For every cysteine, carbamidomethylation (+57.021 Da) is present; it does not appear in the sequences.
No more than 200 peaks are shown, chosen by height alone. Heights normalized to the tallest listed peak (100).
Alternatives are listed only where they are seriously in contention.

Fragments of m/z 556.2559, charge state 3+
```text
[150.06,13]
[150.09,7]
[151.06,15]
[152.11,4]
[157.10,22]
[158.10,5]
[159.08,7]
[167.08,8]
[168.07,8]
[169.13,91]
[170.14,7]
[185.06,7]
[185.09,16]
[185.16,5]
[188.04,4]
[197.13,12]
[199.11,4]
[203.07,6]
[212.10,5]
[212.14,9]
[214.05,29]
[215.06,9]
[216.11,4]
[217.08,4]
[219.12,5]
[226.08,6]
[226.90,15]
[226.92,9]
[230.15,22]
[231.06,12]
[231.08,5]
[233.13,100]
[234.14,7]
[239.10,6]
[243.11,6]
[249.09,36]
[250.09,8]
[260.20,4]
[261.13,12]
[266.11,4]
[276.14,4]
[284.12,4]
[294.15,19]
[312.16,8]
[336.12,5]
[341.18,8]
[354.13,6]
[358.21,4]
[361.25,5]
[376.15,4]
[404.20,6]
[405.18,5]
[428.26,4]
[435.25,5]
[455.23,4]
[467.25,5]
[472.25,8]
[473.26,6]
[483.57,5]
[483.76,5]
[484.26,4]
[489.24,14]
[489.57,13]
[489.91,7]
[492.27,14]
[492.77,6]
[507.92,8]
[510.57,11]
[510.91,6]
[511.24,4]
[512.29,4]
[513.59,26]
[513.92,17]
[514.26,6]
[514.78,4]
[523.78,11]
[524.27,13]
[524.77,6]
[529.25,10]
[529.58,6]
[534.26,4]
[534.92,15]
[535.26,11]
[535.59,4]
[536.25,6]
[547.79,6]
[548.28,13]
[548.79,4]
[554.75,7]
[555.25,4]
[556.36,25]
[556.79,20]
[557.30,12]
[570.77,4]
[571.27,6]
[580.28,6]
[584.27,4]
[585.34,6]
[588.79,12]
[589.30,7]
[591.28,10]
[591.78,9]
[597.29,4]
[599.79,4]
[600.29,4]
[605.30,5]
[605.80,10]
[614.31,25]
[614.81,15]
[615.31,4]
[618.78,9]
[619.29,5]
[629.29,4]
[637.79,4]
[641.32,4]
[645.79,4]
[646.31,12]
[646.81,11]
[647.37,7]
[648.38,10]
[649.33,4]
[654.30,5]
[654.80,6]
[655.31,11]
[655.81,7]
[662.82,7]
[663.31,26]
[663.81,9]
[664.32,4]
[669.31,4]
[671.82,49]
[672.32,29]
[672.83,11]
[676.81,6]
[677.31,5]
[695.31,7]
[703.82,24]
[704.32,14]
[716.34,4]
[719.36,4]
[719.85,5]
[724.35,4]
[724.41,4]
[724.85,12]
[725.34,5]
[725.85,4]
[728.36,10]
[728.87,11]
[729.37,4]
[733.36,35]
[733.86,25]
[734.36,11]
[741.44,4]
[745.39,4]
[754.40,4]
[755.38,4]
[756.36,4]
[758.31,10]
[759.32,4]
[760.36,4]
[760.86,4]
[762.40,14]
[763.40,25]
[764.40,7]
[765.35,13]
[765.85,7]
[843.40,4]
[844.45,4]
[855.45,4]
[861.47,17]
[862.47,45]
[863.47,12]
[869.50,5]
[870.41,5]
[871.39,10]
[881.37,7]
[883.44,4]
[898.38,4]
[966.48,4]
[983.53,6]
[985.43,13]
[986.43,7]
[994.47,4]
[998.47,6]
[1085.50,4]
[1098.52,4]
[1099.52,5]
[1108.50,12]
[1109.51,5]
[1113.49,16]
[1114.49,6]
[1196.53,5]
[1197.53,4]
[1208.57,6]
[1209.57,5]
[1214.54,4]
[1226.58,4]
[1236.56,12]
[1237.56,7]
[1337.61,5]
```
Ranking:
#1 M[+15.9949]LDDENQRLNQM[+15.9949]K [0.99]
PTMs: oxidation on M1 and oxidation on M12
Molecular formula: C65H111N21O26S2
Precursor error: +0.5 ppm
Cleavages seen: 9 of 12
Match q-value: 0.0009
Protein: Clathrin assembly protein AP180 (AP180, Q9U6M6)
Observed mass: 1665.746 Da
Residues whose order the peaks leave open: Q7-R8, N10-Q11, M12-K13
Annotated peaks: 197.13 = b2-CH4SO+, 230.15 = y2-CH4SO+, 233.13 = a2+, 234.14 = a2+ 13C, 261.13 = b2+, 276.14 = y2-H2O+, 294.15 = y2+, 312.16 = b3-CH4SO+, 358.21 = y3-CH4SO+, 376.15 = b3+, 404.20 = y3-H2O+, 405.18 = y3-NH3+, 435.25 = y7-CH4SO++, 467.25 = y7++, 472.25 = y4-CH4SO+, 492.27 = y8-CH4SO++, 492.77 = y8-CH4SO++ 13C, 524.27 = y8++, 524.77 = y8++ 13C, 534.92 = precursor-CH4SO+++, 535.26 = precursor-CH4SO+++ 13C, 535.59 = precursor-CH4SO+++ 13C2, 536.25 = y4+, 556.79 = y9-CH4SO++, 557.30 = y9-CH4SO++ 13C, 580.28 = y9-NH3++, 585.34 = y5-CH4SO+, 588.79 = y9++, 589.30 = y9++ 13C, 614.31 = y10-CH4SO++, 614.81 = y10-CH4SO++ 13C, 615.31 = y10-CH4SO++ 13C2, 637.79 = y10-NH3++, 646.31 = y10++, 646.81 = y10++ 13C, 649.33 = y5+, 671.82 = y11-CH4SO++, 672.32 = y11-CH4SO++ 13C, 672.83 = y11-CH4SO++ 13C2, 695.31 = y11-NH3++, 703.82 = y11++, 704.32 = y11++ 13C, 728.36 = y12-CH4SO++, 728.87 = y12-CH4SO++ 13C, 729.37 = y12-CH4SO++ 13C2, 741.44 = y6-CH4SO+, 760.36 = y12++, 760.86 = y12++ 13C, 869.50 = y7-CH4SO+, 983.53 = y8-CH4SO+, 1113.49 = b9-H2O+, 1114.49 = b9-H2O+ 13C

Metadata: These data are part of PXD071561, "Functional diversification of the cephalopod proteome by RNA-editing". organism=Doryteuthis pealeii. Enzyme used for proteolysis: trypsin. Peptides were fragmented with HCD and the spectra were recorded on Orbitrap Exploris 480.